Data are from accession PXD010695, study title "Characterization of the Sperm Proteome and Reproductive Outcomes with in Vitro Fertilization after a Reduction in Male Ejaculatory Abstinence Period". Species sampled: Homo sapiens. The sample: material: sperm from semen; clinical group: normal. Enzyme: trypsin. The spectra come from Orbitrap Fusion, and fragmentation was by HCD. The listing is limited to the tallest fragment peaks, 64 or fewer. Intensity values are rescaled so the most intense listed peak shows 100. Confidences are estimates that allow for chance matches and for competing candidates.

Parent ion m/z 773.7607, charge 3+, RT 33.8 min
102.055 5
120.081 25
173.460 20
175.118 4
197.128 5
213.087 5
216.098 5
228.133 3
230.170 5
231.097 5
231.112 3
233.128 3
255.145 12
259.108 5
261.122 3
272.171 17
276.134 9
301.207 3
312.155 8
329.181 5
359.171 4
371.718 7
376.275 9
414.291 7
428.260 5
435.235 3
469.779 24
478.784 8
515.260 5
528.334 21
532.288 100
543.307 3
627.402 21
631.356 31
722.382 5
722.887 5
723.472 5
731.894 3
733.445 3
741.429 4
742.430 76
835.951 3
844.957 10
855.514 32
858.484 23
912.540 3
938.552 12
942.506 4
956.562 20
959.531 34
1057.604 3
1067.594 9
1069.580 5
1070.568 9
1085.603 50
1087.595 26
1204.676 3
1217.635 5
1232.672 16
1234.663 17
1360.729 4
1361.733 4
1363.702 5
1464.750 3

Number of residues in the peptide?
Residue count: 18.

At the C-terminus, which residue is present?
Arginine, i.e. R.

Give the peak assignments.
y1 at 175.118, y2 at 272.171, y3 at 435.235, y4 at 532.288, y5 at 631.356, y7 at 858.484, y8 at 959.531, y9 at 1087.595, y10 at 1234.663, y11 at 1363.702, y12 at 1464.750, b1 at 301.207, b2 at 414.291, b3 at 528.334, b4 at 627.402, b5 at 742.430, b6 at 855.514, b7 at 956.562, b8 at 1085.603, b9 at 1232.672, b10 at 1360.729, y2-NH3 at 255.145, y4-NH3 at 515.260, y8-NH3 at 942.506, y9-H2O at 1069.580, y9-NH3 at 1070.568, y10-NH3 at 1217.635, b7-H2O at 938.552, b8-H2O at 1067.594, a8 at 1057.604, a9 at 1204.676, int VP at 197.128, int TE-H2O at 213.087, int TN at 216.098, int LN at 228.133, int TE at 231.097, int PY-CO at 233.128, int PY at 261.122, int FQ at 276.134, int TNL at 329.181, imm(E) at 102.055, imm(F) at 120.081, tag ion at 230.170, b10 isotope at 1361.733

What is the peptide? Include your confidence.
[TMT6plex]-ALNVDLTEFQTNLVPYPR (confidence 0.99)

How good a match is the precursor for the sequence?
The calculated m/z is 773.7564, so the error is +5.6 ppm.